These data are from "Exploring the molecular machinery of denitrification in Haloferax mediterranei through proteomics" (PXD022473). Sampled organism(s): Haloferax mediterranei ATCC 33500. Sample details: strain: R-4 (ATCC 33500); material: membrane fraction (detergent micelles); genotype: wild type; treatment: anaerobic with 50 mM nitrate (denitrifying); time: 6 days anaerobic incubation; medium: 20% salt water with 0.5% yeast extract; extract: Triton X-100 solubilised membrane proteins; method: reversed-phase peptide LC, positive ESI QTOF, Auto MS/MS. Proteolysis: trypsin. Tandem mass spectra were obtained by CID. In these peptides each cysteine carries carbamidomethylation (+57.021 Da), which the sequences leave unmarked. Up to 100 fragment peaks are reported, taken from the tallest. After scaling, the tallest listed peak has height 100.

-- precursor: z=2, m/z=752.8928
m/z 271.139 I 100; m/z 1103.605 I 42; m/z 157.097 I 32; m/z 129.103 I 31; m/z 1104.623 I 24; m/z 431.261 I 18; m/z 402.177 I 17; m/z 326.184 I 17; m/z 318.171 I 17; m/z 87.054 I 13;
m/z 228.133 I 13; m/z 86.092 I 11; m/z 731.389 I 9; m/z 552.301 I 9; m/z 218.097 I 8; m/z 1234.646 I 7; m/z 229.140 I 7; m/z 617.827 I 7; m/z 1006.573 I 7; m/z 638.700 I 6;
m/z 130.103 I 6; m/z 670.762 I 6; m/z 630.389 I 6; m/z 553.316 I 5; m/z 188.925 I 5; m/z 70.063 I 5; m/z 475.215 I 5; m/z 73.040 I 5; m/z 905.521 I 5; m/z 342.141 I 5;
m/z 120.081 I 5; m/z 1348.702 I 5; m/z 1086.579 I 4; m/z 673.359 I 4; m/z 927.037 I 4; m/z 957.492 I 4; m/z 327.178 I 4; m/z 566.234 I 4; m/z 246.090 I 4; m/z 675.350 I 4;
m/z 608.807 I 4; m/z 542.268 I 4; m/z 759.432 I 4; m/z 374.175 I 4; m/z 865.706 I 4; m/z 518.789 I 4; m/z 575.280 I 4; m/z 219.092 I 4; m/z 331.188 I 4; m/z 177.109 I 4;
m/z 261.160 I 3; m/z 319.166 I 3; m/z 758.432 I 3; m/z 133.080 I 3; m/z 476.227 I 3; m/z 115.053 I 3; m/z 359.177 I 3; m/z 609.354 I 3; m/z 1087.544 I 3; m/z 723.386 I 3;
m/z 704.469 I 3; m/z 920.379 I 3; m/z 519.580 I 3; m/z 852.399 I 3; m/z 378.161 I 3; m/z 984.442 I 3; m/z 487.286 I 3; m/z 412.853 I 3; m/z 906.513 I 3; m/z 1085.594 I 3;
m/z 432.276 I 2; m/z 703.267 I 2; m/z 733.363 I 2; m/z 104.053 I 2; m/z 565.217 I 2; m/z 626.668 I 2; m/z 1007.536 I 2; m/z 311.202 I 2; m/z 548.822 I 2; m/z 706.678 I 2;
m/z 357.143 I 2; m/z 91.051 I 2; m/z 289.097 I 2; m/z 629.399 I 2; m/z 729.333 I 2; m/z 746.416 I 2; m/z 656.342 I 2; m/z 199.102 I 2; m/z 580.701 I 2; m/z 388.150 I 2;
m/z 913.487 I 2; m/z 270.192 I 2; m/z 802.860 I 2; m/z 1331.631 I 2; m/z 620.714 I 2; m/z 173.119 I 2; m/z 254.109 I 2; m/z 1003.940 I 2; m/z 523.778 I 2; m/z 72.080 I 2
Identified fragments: 261.16 [y2+] | 431.26 [y4+] | 629.40 [y6+] | 758.43 [y7+] | 905.52 [y8+] | 1006.57 [y9+] | 1103.61 [y10+] | 552.30 [y10++] | 1234.65 [y11+] | 617.83 [y11++] | 1348.70 [y12+] | 157.10 [b1+] | 271.14 [b2+] | 402.18 [b3+] | 1085.59 [y10-H2O+] | 1086.58 [y10-NH3+] | 254.11 [b2-NH3+] | 729.33 [b6-H2O+] | 129.10 [a1+] | 218.10 [int. NM-CO] | 246.09 [int. NM] | 475.22 [int. PTFE] | 673.36 [int. PTFEVV] | 70.06 [immonium P] | 72.08 [immonium V] | 87.05 [immonium N] | 104.05 [immonium M] | 120.08 [immonium F]
Peptide matches: {"(+43.01)-INMPTFEVVLGNK": 0.85}
Mods: carbamylation on the N-terminus; Elemental formula: C67H109N17O20S; Calculated mass: 1503.7756 Da; Backbone bonds with an ion: 9 of 12; Protein: Adhesin (znuA, I3R775); Position in protein: 328-340; Organism: Haloferax mediterranei; Observed mass: 1503.771 Da